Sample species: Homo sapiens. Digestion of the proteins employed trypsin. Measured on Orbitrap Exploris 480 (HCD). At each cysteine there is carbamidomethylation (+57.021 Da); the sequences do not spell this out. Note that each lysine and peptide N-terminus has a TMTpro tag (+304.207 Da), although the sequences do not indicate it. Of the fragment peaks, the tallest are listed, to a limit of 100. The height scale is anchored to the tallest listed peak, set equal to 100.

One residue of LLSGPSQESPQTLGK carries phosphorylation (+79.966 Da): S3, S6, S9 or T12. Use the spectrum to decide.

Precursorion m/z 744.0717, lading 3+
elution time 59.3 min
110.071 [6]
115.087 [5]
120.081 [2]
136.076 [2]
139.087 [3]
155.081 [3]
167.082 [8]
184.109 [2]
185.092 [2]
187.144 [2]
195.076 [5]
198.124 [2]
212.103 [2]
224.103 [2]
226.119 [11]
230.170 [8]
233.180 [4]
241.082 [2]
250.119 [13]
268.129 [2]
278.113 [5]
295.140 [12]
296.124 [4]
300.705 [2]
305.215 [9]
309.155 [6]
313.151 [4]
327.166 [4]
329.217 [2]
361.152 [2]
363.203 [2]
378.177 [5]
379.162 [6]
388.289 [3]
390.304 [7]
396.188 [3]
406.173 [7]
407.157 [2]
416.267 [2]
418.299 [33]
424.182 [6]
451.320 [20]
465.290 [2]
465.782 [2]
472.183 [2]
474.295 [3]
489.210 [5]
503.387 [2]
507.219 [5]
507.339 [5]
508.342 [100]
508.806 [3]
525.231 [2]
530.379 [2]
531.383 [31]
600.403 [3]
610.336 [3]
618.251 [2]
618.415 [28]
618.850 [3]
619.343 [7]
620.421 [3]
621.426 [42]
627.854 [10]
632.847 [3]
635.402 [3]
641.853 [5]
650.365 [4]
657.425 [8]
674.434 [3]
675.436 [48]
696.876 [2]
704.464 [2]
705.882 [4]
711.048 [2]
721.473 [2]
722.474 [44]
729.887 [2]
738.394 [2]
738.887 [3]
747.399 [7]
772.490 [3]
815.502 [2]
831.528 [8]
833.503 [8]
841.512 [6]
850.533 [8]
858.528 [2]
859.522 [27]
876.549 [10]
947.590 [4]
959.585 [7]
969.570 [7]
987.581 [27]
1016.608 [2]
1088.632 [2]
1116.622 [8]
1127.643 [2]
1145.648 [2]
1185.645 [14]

S9 accounts for b6 at 859.522, b7 at 987.581 and b8 at 1116.622, which S6 cannot do. Looking at y4 at 722.474, y5 at 850.533 and y6 at 947.590, the match is with S9, not with T12. Looking at b3 at 618.415, b4 at 675.436 and b7 at 987.581, the match is with S9, not with S3. The site is S9, that is, LLSGPSQES[+79.9663]PQTLGK.

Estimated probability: 99%
Ions assigned:
- y1, 451.32
- y2, 508.34
- y3, 621.43
- y4, 722.47
- y5, 850.53
- y6, 947.59
- y6²⁺, 474.30
- b1, 418.30
- b2, 531.38
- b3, 618.42
- b4, 675.44
- b5, 772.49
- b6, 859.52
- b7, 987.58
- b8, 1116.62
- y4-H2O, 704.46
- y5-NH3, 833.50
- y6-H2O²⁺, 465.29
- y6-NH3²⁺, 465.78
- y7-H3PO4, 1016.61
- y7-H3PO4²⁺, 508.81
- y8-H3PO4, 1145.65
- b3-H2O, 600.40
- b4-H2O, 657.43
- b6-H2O, 841.51
- b7-H2O, 969.57
- b9-H3PO4, 1185.65
- a1, 390.30
- a2, 503.39
- a6, 831.53
- a7, 959.59
- a8, 1088.63
- precursor-NH3³⁺, 738.39
- int(GP), 155.08
- int(PS-H2O), 167.08
- int(PS), 185.09
- int(PQ-CO), 198.12
- int(PQ), 226.12
- int(PSQ-H2O), 295.14
- int(PQT-H2O), 309.16
- int(PSQ), 313.15
- int(PQT), 327.17
- intact tag, 305.22